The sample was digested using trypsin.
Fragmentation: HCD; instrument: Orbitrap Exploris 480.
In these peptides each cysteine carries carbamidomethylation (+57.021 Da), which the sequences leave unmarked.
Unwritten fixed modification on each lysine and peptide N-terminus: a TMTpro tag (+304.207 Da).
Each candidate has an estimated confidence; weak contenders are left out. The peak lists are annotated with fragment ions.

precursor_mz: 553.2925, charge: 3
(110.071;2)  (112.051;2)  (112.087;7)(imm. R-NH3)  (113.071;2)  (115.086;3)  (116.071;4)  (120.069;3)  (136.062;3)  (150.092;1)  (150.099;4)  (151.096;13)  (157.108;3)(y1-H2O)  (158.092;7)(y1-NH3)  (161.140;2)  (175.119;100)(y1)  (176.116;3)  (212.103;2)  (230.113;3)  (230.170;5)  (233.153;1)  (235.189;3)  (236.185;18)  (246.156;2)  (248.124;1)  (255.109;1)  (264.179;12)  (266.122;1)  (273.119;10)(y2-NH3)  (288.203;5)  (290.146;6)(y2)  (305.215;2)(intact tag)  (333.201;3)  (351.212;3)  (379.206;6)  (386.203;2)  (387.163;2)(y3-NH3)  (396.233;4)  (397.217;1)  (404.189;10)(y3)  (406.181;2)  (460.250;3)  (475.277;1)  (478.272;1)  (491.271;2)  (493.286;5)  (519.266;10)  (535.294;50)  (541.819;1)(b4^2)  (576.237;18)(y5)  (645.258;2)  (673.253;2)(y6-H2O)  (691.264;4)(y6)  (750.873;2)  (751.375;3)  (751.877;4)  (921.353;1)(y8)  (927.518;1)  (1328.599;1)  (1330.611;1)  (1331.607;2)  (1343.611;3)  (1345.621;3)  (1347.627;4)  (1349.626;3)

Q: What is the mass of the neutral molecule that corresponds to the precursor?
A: 1656.856 Da, i.e. (m/z − 1.00728) × 3.

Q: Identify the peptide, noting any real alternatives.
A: KTEN(+0.98)GDNDR [99%]

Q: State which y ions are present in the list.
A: y1, y2, y3, y5, y6 and y8.

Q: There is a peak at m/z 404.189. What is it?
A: Peak m/z 404.189 -> y3: the last 3 residues (NDR), charge 1+.

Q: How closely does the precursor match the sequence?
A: We calculate m/z 553.2928, so the error is -0.5 ppm.